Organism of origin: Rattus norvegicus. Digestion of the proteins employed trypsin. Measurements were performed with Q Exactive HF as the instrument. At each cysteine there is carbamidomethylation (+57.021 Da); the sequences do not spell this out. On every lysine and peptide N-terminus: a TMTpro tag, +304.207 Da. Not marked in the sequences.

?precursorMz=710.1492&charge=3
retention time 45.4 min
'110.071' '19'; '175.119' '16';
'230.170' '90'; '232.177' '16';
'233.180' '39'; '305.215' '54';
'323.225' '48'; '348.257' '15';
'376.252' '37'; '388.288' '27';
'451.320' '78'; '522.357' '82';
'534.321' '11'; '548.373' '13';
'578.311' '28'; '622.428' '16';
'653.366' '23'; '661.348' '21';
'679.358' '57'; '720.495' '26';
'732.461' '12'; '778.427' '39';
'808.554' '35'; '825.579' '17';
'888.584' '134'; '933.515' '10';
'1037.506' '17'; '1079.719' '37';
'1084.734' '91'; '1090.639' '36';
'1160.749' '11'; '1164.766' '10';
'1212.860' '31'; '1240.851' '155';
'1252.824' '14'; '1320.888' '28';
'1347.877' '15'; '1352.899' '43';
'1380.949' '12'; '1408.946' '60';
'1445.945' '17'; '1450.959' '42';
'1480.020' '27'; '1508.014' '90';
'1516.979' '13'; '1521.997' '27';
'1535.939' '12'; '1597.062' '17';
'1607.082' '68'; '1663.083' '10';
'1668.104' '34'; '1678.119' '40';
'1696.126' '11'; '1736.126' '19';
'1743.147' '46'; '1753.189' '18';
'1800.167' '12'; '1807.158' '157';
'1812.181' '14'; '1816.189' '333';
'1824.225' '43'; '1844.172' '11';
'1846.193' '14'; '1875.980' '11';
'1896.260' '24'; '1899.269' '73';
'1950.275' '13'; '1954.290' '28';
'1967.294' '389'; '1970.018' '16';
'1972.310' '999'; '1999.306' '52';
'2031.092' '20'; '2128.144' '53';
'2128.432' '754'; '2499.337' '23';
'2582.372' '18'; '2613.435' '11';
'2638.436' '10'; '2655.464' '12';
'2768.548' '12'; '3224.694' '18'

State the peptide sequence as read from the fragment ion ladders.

For precursor m/z 710.1492 and charge 3+: neutral mass 2127.426 Da.

The y series goes from the C-terminus, and its starting value is water plus a proton (19.018):
y1 451.320: +432.302 = K(+304.21)
y2 522.357: +71.037 = A
y4 720.495: +198.138 = tentatively V + V
y6 888.584: +168.089 = a mass that would fit A + P
y7 1320.888: +432.304 = K(+304.21)
y8 1753.189: +432.301 = K(+304.21)
From the final y ion to the whole peptide (MH+): 375.24 = A with the terminal +304.21

b ions: N-terminus first, starting mass one proton (1.007):
b1 376.252: +375.245 = A with the terminal +304.21
b2 808.554: +432.302 = K(+304.21)
b3 1240.851: +432.297 = K(+304.21)
b5 1408.946: +168.095 = a mass that would fit A + P
b6 1508.014: +99.068 = V
b7 1607.082: +99.068 = V
b8 1678.119: +71.037 = A
What is left from the last b ion to MH+ less water: 432.30 = K(+304.21)

Reading, N- to C-terminus: AKK[168.095 Da]VVAK (unresolved stretches are given as masses).

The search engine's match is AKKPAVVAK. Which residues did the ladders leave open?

The gap of 168.095 is PA, calculated 168.090.
The peptide's calculated mass is 2127.425 Da.

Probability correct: 0.99
Peak labels: whole tag at 305.215, a1 at 348.257, b1 at 376.252, y1 at 451.320, y2 at 522.357, y4 at 720.495, b2 at 808.554, y6 at 888.584, a3 at 1212.860, b3 at 1240.851, y7 at 1320.888, a5 at 1380.949, b5 at 1408.946, a6 at 1480.020, b6 at 1508.014, b7 at 1607.082, b8 at 1678.119, y8 at 1753.189, p at 2128.432